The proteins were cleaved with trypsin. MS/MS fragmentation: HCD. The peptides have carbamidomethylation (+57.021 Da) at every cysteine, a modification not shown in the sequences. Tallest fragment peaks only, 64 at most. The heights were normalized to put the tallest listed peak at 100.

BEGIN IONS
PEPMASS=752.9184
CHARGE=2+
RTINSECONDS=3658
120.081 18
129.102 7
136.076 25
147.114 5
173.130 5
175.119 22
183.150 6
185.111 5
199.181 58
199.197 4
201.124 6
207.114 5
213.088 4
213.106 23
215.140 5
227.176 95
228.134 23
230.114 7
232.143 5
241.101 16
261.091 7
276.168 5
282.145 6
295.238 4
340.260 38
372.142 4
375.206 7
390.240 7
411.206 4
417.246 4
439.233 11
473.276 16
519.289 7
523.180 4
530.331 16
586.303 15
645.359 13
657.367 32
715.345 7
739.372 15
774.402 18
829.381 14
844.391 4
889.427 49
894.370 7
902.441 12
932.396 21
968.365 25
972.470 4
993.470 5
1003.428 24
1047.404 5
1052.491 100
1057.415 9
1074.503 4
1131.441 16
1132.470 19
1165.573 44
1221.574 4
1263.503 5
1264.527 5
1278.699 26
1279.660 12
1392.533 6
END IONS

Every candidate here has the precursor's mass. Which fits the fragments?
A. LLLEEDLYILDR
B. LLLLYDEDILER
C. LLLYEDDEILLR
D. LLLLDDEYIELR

LLLLYDEDILER, option B.

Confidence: near certain, 99%
Marked peaks: y8 (1052.491) | b2 (227.176) | a2 (199.181) | y7 (889.427) | y9 (1165.573) | b3 (340.260) | Imm-Y (136.076) | y1 (175.119) | y6 (774.402) | y4 (530.331) | y5 (645.359) | internal LLY (390.240) | y3 (417.246)